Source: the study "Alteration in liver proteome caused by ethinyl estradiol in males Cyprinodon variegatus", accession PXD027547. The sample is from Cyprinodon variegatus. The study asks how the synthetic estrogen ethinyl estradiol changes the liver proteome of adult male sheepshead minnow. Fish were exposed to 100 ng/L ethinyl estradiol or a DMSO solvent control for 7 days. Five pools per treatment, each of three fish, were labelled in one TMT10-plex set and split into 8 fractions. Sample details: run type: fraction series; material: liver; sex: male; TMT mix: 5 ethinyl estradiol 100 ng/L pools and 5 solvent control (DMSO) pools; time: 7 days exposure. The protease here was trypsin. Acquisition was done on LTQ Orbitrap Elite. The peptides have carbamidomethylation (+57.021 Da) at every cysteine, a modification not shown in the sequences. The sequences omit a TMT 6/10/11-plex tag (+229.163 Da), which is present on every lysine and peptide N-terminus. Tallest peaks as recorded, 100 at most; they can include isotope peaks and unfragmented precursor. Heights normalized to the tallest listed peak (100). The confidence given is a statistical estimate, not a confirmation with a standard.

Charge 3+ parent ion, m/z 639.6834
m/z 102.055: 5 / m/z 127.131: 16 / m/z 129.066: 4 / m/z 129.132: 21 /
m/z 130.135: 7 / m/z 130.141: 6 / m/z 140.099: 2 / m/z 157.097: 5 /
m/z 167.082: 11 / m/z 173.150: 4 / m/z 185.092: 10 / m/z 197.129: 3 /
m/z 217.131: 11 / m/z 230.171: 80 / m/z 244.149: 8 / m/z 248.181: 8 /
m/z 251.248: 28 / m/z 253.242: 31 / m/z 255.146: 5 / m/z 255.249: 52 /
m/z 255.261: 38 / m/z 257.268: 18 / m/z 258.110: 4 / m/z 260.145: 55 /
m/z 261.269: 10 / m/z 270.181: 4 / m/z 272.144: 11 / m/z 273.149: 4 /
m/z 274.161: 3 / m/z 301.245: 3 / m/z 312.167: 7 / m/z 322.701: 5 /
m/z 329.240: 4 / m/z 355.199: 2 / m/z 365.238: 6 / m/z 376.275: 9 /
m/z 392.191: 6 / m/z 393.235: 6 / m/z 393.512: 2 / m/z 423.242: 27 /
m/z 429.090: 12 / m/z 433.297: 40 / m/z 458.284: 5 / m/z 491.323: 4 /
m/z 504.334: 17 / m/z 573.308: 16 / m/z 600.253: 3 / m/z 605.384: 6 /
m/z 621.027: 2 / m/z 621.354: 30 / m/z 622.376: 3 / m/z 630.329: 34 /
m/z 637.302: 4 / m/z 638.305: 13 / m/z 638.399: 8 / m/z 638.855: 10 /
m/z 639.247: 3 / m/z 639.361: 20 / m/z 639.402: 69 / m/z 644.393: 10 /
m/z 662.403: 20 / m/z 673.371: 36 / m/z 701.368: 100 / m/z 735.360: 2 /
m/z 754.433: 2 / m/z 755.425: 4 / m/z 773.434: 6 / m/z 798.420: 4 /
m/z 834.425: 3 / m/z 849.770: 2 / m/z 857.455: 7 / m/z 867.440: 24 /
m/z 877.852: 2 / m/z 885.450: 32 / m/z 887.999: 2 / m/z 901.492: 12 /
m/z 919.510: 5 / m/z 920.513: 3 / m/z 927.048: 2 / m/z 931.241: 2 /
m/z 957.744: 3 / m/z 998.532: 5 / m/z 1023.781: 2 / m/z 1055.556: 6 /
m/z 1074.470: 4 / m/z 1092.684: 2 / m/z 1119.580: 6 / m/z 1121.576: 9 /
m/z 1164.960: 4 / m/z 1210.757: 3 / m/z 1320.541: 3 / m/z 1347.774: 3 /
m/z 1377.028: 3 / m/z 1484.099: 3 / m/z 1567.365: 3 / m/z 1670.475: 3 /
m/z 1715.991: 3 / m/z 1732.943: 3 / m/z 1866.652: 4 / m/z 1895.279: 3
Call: VEDGAPSIGAEGTAGK - 99%
Molecular formula: C76[13C]8H139N19[15N]2O29 | Mass error: +1.4 ppm | Cleavages seen: 14 of 15 | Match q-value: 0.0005 | Taxon: Cyprinodon variegatus | Neutral mass: 1916.028 Da | Order not shown by the fragments: A10-E11
Marked peaks: 701.37 -> b5, 230.17 -> tag ion, 433.30 -> y2, 673.37 -> a5, 630.33 -> b4, 885.45 -> b7, 867.44 -> b7-H2O, 129.13 -> reporter ion, 662.40 -> y5, 504.33 -> y3, 573.31 -> b3, 127.13 -> reporter ion, 901.49 -> y8-H2O, 644.39 -> y5-H2O, 376.28 -> y1, 857.46 -> a7, 130.14 -> reporter ion, 773.43 -> y6-H2O, 1055.56 -> b9, 605.38 -> y4, 130.14 -> reporter ion, 458.28 -> b2, 919.51 -> y8, 102.06 -> immonium E, 998.53 -> b8, 322.70 -> y5-H2O++, 798.42 -> b6, 258.11 -> internal GAE, 329.24 -> b1, 301.25 -> a1, 920.51 -> y8 isotope, 355.20 -> internal PSIG